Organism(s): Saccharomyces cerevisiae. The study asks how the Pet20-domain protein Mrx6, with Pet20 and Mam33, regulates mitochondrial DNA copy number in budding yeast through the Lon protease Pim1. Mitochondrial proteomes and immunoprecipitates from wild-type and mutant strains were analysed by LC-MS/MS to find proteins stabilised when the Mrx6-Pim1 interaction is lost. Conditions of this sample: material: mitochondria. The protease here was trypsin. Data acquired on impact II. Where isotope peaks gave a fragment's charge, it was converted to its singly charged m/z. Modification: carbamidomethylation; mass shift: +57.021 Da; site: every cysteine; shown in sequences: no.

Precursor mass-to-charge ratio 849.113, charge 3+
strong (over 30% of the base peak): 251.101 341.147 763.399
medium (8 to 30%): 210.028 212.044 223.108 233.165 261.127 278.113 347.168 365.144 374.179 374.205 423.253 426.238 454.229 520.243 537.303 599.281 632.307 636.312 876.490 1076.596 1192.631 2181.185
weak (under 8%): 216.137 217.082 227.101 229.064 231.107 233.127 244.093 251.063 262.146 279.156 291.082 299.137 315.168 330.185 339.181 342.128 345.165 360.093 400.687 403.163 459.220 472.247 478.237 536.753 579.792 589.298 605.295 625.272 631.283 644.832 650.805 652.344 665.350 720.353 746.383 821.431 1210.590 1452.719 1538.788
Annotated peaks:
mz,ion
423.253,y3 +LYK
537.303,y4 +N
763.399,y6 +PE
876.490,y7 +L
1076.596,y9 +SI
2181.185,y18
251.101,b2 +SY
365.144,b3 +N
625.272,b5 +PY
605.295,b10++
746.383,y6-NH3
1452.719,b12-NH3
223.108,a2
227.101,internal PE
244.093,internal EN
278.113,internal YN
341.147,internal PEN
374.205,internal PYL
454.229,internal LPEN
520.243,internal KEDF
Peptide candidates:
1) SYNPYLVKEDFLSILPENLYK [probable]
Explained intensity: 54%
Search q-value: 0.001
Source protein: Protein PET54 (PET54, P10834)
Species: Saccharomyces cerevisiae
Precursor neutral mass: 2544.317 Da
Residues the ladder does not order: S1-Y2, P4-Y5, L6-D10, F11-L12, S13-I14, P16-E17, L19-K21